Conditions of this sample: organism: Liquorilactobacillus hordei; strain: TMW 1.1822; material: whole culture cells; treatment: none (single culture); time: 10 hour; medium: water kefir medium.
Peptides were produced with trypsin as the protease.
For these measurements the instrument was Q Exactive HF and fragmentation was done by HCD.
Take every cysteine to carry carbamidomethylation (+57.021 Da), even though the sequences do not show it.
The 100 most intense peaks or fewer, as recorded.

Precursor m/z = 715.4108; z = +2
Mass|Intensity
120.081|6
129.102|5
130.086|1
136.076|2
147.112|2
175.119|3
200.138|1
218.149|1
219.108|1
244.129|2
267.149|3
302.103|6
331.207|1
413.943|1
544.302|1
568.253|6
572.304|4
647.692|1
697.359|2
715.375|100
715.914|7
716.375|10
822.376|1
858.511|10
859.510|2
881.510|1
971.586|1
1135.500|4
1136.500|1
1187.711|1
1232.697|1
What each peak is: y1 147.112, y2 218.149, y8 858.511, y9 971.586, b2 244.129, b5 572.304, b8 881.510, y1-H2O 129.102, y1-NH3 130.086, y2-H2O 200.138, y8 13C 859.510
Candidates, best first: {"KDSQIPVLMLSAK": 0.99}
Mods: none; Chemical formula: C63H112N16O19S; Theoretical neutral mass: 1428.8010 Da; Share of listed intensity explained: 15%; Bonds covered: 6 of 12; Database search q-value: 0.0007; Residues the ladder does not order: K1-D2, S3-Q4, P6-L8, M9-S11